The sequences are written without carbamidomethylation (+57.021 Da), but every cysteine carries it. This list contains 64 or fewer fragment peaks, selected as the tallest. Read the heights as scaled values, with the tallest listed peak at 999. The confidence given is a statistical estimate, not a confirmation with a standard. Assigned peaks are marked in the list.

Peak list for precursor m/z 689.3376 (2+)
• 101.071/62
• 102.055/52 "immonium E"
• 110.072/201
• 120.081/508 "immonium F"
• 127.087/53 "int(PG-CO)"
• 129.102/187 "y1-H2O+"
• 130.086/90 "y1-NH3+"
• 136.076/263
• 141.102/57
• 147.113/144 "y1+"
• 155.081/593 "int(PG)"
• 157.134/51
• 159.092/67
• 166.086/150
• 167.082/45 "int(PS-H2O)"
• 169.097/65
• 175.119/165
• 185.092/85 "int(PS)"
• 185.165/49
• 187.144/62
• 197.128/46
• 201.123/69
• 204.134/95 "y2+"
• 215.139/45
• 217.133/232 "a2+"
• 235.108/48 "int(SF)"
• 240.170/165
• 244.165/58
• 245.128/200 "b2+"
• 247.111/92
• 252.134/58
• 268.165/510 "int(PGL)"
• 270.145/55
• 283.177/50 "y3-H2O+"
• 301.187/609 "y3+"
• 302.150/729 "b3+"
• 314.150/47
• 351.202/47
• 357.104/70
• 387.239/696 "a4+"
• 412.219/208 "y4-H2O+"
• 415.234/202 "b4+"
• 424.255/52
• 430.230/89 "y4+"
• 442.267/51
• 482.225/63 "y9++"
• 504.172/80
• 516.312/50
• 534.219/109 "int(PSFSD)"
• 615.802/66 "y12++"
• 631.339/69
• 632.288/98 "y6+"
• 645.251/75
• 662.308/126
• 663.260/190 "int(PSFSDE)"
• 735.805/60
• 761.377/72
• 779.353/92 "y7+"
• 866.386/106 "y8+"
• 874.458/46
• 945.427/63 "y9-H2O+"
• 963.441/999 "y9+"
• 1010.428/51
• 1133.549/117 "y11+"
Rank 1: FPGLPSFSDEPGK
Assignment confidence: 99%
Error: -0.4 ppm | Matched intensity: 73% | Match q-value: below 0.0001 | Taxon: Dicentrarchus labrax | Order not fixed by the main ion series: S8-D9

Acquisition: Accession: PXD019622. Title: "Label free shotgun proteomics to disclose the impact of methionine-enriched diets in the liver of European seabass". Sample: Dicentrarchus labrax. Sample details: material: liver; time: 85 days of feeding. Proteins were proteolysed with trypsin. The peptides were measured on Q Exactive.